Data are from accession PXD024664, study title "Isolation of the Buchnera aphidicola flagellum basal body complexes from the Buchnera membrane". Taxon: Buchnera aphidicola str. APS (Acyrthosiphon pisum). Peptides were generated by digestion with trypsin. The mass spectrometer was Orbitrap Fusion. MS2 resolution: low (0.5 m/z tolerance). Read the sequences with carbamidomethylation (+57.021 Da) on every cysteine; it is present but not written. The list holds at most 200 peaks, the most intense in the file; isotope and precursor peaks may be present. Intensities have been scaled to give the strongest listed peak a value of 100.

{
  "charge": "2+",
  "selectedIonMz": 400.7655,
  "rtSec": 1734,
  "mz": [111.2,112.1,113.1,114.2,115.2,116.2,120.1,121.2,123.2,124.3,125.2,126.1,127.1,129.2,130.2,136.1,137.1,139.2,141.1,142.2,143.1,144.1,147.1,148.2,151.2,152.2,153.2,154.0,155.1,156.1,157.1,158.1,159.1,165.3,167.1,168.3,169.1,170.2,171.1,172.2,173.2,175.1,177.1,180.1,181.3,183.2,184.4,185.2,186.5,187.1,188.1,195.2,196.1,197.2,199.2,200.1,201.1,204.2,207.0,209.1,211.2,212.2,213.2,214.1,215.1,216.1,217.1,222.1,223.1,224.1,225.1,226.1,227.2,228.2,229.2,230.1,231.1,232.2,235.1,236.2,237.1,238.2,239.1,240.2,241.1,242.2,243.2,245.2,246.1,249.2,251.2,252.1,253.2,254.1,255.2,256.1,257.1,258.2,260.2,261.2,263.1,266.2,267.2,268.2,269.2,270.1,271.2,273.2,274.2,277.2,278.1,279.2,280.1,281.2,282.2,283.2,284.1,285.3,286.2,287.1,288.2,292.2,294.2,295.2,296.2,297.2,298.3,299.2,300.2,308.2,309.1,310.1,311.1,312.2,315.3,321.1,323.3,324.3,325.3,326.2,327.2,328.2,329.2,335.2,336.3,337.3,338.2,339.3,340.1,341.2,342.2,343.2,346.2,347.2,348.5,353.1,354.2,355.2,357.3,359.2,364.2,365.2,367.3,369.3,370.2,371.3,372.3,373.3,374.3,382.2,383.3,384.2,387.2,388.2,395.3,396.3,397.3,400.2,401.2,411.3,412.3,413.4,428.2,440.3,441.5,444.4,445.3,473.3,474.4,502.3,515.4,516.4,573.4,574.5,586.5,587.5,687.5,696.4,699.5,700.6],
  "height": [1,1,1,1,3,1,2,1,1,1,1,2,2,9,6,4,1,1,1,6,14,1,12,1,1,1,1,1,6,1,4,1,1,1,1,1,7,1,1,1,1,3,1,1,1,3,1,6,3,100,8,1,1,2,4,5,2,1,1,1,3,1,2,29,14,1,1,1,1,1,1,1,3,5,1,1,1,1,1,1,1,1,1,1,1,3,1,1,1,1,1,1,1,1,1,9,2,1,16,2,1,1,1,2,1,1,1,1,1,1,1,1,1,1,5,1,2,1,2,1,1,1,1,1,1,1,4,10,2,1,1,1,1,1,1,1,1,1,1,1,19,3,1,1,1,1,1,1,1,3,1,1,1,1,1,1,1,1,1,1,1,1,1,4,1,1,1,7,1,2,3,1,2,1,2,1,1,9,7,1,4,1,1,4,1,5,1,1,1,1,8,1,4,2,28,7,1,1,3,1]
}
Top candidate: TLAAALLK
Estimated probability: 99%
Chemical formula: C37H69N9O10
Monoisotopic mass: 799.5167 Da
Precursor error: -0.4 ppm
Intensity explained: 36%
Source protein: ATP-dependent RNA helicase DeaD (deaD, P57453)
Precursor neutral mass: 799.516 Da
Labelled peaks: {"129.2": "y1-H2O", "147.1": "y1", "187.1": "a2", "242.2": "y2-H2O", "260.2": "y2", "373.3": "y3", "374.3": "y3 iso1", "444.4": "y4", "445.3": "y4 iso1", "515.4": "y5", "516.4": "y5 iso1", "586.5": "y6", "587.5": "y6 iso1", "699.5": "y7", "700.6": "y7 iso1"}